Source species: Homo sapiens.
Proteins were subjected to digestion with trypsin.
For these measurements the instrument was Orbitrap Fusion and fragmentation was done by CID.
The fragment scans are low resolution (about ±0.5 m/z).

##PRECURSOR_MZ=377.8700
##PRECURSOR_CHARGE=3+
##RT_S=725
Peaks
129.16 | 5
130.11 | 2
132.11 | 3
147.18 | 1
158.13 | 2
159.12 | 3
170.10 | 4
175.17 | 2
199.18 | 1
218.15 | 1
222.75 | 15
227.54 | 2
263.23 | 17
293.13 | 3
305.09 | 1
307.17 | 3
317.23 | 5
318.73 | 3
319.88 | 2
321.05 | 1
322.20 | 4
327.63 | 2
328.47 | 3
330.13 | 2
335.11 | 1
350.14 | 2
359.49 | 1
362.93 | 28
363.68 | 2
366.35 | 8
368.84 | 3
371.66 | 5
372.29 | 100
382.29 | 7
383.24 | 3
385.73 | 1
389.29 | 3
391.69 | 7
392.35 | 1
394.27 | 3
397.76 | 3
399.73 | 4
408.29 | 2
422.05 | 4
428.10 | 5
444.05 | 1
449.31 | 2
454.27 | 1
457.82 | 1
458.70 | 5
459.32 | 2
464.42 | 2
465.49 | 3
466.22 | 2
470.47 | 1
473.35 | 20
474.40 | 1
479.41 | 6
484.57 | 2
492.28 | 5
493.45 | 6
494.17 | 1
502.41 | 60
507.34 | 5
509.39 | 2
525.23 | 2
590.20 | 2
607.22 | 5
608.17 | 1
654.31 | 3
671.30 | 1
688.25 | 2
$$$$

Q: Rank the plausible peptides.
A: WYKEAHVAK (prob. 0.99)

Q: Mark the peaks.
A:
ion	m/z
y8 2+	473.35
y5 2+	263.23
y3	317.23
b4	607.22
y6	654.31
b2	350.14
b4 M+1	608.17